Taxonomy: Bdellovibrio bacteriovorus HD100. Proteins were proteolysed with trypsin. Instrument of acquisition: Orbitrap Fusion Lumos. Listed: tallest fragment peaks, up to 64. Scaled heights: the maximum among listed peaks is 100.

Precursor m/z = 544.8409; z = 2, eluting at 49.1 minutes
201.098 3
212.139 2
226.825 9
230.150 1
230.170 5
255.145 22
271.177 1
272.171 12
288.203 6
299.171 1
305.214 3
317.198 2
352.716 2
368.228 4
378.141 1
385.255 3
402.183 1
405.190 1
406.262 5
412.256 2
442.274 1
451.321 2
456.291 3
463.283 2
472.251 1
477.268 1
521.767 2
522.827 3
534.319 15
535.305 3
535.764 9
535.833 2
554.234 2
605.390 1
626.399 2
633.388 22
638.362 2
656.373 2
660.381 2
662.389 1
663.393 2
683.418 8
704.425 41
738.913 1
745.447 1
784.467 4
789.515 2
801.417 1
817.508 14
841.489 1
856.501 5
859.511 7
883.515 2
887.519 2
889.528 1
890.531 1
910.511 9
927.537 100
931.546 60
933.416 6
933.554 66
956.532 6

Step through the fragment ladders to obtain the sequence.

The precursor ion (m/z 544.8409, charge 2+) has a neutral mass of 1087.667 Da.

The y series goes from the C-terminus, and its starting value is water plus a proton (19.018):
y2 272.171: +253.153 = a gap that could be P + R
y3 385.255: +113.084 = L/I
y4 456.291: +71.036 = A
y6 626.399: +170.108 = a gap that could be A + V, or G + L/I
y7 683.418: +57.019 = G
Remainder from the last y ion to MH+: 405.26 = T with the terminal +304.21

b series, N-terminal end first, starting from the mass of a proton (1.007):
b1 406.262: +405.255 = T with the terminal +304.21
b2 463.283: +57.021 = G
b3 534.319: +71.036 = A
b4 633.388: +99.069 = V
b5 704.425: +71.037 = A
b6 817.508: +113.083 = L/I
MH+ minus water minus the last b ion: 253.16 = a gap that could be P + R

Partial sequence: [+304.2071]-TGAVAL[gap 253.153]. L stands for leucine or isoleucine, which have the same mass.

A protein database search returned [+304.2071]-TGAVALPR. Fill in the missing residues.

253.153 Da is PR, whose residues add up to 253.154.
Peptide mass: 1087.667 Da (calculated).

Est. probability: 99%
Peak identities:
ion	m/z
y2-NH3	255.145
y2	272.171
internal GAVA	299.171
cleaved tag	305.214
y3-NH3	368.228
y3	385.255
b1	406.262
y4	456.291
b2	463.283
b3	534.319
parent-H2O^2+	535.833
a4	605.390
y6	626.399
b4	633.388
y7	683.418
b5	704.425
a6	789.515
b6	817.508